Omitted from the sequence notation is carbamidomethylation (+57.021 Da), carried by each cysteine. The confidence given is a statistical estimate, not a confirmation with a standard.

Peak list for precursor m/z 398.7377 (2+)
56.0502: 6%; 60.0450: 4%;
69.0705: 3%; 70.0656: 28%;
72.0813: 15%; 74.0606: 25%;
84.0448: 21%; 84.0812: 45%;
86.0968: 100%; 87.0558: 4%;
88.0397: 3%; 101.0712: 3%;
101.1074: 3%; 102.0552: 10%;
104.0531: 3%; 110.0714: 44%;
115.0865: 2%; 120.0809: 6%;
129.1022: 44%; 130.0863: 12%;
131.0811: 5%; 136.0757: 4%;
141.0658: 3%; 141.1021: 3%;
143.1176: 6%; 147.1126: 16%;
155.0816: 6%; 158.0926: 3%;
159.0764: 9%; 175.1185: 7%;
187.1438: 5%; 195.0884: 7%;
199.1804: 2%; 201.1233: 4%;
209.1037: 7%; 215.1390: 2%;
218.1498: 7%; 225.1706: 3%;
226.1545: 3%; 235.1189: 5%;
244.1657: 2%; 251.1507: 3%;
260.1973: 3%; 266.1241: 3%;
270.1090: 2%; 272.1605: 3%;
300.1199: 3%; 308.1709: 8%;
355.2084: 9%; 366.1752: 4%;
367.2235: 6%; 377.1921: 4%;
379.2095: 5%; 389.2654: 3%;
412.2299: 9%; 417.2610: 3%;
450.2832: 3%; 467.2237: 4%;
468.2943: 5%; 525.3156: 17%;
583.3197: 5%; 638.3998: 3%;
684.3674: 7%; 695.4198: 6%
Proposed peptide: TGILGHAK
Estimated probability: 99%
Elemental formula: C35H61N11O10; Monoisotopic mass: 795.4603 Da; Precursor mass error: +0.7 ppm; Intensity explained: 65%; Order not shown by the fragments: none
Assigned peaks: 147.1126 -> y1, 218.1498 -> y2, 355.2084 -> y3, 412.2299 -> y4, 525.3156 -> y5, 638.3998 -> y6, 695.4198 -> y7, 159.0764 -> b2, 272.1605 -> b3, 129.1022 -> y1-H2O, 130.0863 -> y1-NH3, 201.1233 -> y2-NH3, 141.0658 -> b2-H2O, 74.0606 -> a1, 131.0811 -> a2, 244.1657 -> a3, 195.0884 -> GH internal, 209.1037 -> HA internal, 266.1241 -> GHA internal, 308.1709 -> LGH internal, 379.2095 -> LGHA internal, 84.0812 -> immonium K-NH3, 86.0968 -> immonium L/I, 101.1074 -> immonium K, 110.0714 -> immonium H

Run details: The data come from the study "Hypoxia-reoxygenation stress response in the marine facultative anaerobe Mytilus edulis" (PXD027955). Species of origin: Mytilus edulis. Sample details: material: digestive gland mitochondria; extract: phosphoprotein enrichment; treatment: hypoxia-reoxygenation (10 min anoxia, 15 min reoxygenation). Enzymatic digestion was performed using trypsin. MS/MS acquired on Q Exactive.